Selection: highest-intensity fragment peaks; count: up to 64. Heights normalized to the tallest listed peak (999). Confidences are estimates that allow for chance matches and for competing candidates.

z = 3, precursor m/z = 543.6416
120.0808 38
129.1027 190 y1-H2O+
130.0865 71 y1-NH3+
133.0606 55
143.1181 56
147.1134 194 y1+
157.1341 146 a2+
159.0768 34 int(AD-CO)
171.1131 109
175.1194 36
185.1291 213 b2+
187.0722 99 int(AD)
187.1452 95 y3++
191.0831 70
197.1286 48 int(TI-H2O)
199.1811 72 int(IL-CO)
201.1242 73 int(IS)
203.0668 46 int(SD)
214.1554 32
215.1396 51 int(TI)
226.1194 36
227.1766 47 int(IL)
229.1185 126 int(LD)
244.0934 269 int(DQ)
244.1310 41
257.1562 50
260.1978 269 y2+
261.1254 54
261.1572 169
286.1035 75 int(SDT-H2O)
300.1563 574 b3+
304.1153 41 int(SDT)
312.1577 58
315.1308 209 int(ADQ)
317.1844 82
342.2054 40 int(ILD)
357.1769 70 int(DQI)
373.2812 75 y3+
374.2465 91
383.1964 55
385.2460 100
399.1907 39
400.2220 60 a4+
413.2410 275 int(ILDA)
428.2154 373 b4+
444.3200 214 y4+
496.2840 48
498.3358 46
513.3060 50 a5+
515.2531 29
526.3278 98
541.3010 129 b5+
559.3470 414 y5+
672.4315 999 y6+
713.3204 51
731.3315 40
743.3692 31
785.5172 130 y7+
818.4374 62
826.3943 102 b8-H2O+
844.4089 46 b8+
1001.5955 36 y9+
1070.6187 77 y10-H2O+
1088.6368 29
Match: IADQISDTILDALLK
Certainty: secure
Mods: none | Chemical formula: C72H125N17O25 | Theoretical neutral mass: 1627.9033 Da | Intensity explained: 79% | Source protein: S-adenosylmethionine synthase (metK, A0ABY3ZBU8) | Observed mass: 1627.903 Da | Stretches of unproven order: I1-A2, D7-T8

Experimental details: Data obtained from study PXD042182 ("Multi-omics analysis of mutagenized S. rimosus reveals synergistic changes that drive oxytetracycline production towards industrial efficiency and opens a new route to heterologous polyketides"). The sample analysed here came from Streptomyces rimosus subsp. rimosus. Protein cleavage by trypsin. What were the spectra measured on? Q Exactive HF. The peak lists were processed by MaxQuant, which moves fragments of known charge to their 1+ m/z.